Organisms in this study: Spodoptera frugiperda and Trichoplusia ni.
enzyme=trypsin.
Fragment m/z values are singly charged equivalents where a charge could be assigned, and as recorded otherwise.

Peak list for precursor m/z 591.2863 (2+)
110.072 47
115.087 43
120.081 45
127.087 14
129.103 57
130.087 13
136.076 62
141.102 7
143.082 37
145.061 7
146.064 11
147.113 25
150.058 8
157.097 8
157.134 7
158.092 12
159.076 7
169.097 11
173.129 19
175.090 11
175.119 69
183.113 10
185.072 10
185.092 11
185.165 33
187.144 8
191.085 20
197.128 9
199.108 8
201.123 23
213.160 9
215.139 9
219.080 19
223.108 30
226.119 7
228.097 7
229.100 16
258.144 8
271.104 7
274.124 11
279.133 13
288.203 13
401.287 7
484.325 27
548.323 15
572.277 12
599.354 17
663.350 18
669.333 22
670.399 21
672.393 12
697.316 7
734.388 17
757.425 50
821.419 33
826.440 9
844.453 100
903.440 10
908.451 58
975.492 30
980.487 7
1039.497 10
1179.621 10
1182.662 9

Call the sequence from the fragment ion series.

A neutral mass of 1180.558 Da follows from the precursor at m/z 591.2863 with charge 2+.

Here is the y series, read from the C-terminus and starting from water plus a proton (19.018):
y1 175.119: +156.101 = R
y2 288.203: +113.084 = L/I
y3 401.287: +113.084 = L/I
y4 548.323: +147.036 = M(+15.99)
y5 663.350: +115.027 = D
y6 734.388: +71.038 = A
y7 821.419: +87.031 = S
y8 908.451: +87.032 = S
y9 1039.497: +131.046 = M
End of the y ladder to MH+: 142.07 = maybe A + A

From a start of one proton (1.007), the b ions read from the N-terminal end:
b2 143.082: +142.075 = maybe A + A
b3 274.124: +131.042 = M

Putting the steps together: [142.075]MSSADM[+15.9949]LLR. This is not a full sequence. L stands for leucine or isoleucine, which have the same mass.

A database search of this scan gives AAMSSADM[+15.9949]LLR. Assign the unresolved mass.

- AA: calculated 142.074, observed 142.075
Whole peptide: calculated 1180.558 Da, measured 1180.558.

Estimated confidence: 0.99
Labelled peaks:
m/z 844.453: y8-CH4SO+
m/z 175.119: y1+
m/z 908.451: y8+
m/z 757.425: y7-CH4SO+
m/z 115.087: a2+
m/z 143.082: b2+
m/z 821.419: y7+
m/z 975.492: y9-CH4SO+
m/z 484.325: y4-CH4SO+
m/z 663.350: y5+
m/z 734.388: y6+
m/z 599.354: y5-CH4SO+
m/z 548.323: y4+
m/z 288.203: y2+
m/z 158.092: y1-NH3+
m/z 274.124: b3+
m/z 1039.497: y9+
m/z 401.287: y3+